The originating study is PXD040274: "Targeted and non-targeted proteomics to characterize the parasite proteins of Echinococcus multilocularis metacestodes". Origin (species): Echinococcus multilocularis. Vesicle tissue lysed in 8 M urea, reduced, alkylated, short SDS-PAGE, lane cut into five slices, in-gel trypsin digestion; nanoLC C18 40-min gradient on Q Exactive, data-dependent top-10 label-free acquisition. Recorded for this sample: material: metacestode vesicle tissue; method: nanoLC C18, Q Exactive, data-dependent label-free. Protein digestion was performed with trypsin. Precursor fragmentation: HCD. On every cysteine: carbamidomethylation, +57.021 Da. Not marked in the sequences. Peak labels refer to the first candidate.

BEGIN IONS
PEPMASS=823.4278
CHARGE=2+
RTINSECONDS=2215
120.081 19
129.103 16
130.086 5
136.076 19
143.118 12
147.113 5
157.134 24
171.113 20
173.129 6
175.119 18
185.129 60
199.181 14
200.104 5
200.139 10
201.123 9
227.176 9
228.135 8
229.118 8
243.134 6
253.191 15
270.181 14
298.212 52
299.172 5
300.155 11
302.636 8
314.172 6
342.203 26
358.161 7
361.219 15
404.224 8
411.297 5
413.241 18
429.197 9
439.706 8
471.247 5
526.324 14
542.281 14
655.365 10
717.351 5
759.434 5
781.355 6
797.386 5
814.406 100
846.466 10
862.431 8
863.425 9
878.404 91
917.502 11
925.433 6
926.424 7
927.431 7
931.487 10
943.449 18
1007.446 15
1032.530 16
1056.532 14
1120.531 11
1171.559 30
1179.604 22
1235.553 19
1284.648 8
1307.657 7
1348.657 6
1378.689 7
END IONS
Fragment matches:
175.119	y1 +R
361.219	y3 +SV
781.355	y7
878.404	y8 +P
439.706	y8 2+
1007.446	y9 +E
1120.531	y10 +L
1235.553	y11 +D
185.129	b2 +AL
298.212	b3 +L
411.297	b4 +I
526.324	b5 +D
717.351	y7-CH4SO
814.406	y8-CH4SO
943.449	y9-CH4SO
1056.532	y10-CH4SO
1171.559	y11-CH4SO
1284.648	y12-CH4SO
157.134	a2
199.181	LL-CO internal
201.123	ID-CO internal
227.176	LL internal
229.118	ID internal
243.134	LE internal
342.203	LID internal
358.161	DLE internal
471.247	IDLE internal
Proposed sequence: ALLIDLEPGTM[+15.9949]DSVR, 0.99
Modifications: oxidation on M11 | Theoretical neutral mass: 1644.8393 Da | Error: +1.1 ppm | Explained intensity: 61% | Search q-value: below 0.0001 | From protein: Tubulin beta-3 chain (TUB-3, Q9NFZ5) | Position in protein: 63-77 | Organism: Echinococcus multilocularis | Observed mass: 1644.841 Da | Order not fixed by the main ion series: A1-L2, G9-D12, S13-V14